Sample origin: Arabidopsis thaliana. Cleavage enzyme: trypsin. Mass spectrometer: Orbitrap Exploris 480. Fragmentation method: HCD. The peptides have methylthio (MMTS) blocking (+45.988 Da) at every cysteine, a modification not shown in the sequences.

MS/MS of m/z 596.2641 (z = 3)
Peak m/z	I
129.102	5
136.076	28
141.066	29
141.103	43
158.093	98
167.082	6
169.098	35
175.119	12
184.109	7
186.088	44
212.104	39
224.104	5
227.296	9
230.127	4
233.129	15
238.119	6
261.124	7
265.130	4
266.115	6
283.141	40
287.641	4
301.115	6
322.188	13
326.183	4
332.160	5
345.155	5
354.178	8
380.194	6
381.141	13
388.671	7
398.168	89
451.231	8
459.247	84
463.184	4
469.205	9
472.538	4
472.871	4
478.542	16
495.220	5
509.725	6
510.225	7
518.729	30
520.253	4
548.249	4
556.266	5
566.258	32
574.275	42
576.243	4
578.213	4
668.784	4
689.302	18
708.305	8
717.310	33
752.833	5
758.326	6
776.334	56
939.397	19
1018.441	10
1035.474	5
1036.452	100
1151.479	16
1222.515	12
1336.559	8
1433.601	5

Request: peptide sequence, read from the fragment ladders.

A neutral mass of 1785.770 Da follows from the precursor at m/z 596.2641 with charge 3+.

y fragments, read from the C-terminus, starting with one water and one proton (19.018):
y1 175.119: +156.101 = R
y2 322.188: +147.069 = F
y3 459.247: +137.059 = H
y4 574.275: +115.028 = perhaps D
y5 689.302: +115.027 = D
y6 776.334: +87.032 = S
y7 939.397: +163.063 = Y
y8 1036.452: +97.055 = P
y9 1151.479: +115.027 = D
y10 1222.515: +71.036 = A
y11 1336.559: +114.044 = N
y12 1433.601: +97.042 = P
Last y ion to MH+: 353.18 = a stretch of undetermined residues

From a start of one proton (1.007), the b ions read from the N-terminal end:
b2 186.088: +185.081 = perhaps A + N, or G + Q (order unknown)
b3 283.141: +97.053 = P
b4 354.178: +71.037 = A
b5 451.231: +97.053 = P

Result: [185.081 Da]PAPNADPYSD[115.028 Da]HFR, incomplete where a mass is shown.

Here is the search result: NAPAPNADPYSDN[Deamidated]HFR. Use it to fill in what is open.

185.081 Da is NA, whose residues add up to 185.080.
115.028 Da is N[Deamidated], whose residues add up to 115.027.
The peptide's calculated mass is 1785.771 Da.

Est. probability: 99%
Identified fragments: 136.08 (Y immonium); 141.10 (int(AP-CO)); 158.09 (a2+); 169.10 (int(AP)); 175.12 (y1+); 184.11 (int(PN-CO)); 186.09 (b2+); 212.10 (int(PN)); 230.13 (y3++); 233.13 (int(PY-CO)); 261.12 (int(PY)); 265.13 (b3-H2O+); 266.12 (b3-NH3+); 283.14 (b3+); 287.64 (y4++); 301.12 (int(NAD)); 322.19 (y2+); 326.18 (a4+); 345.16 (y5++); 354.18 (b4+); 380.19 (int(PAPN)); 388.67 (y6++); 398.17 (int(PNAD)); 451.23 (b5+); 459.25 (y3+); 463.18 (int(DPYS)); 495.22 (int(PNADP)); 509.73 (y8-H2O++); 510.23 (y8-H2O++ M+1); 518.73 (y8++); 548.25 (b6-NH3+); 556.27 (y4-H2O+); 566.26 (int(PAPNAD)); 574.28 (y4+); 576.24 (y9++); 578.21 (int(PYSDN[Deamidated])); 668.78 (y11++); 689.30 (y5+); 708.31 (y12-H2O++); 717.31 (y12++); 752.83 (y13++); 758.33 (y6-H2O+); 776.33 (y6+); 939.40 (y7+); 1018.44 (y8-H2O+); 1036.45 (y8+); 1151.48 (y9+); 1222.52 (y10+); 1336.56 (y11+); 1433.60 (y12+)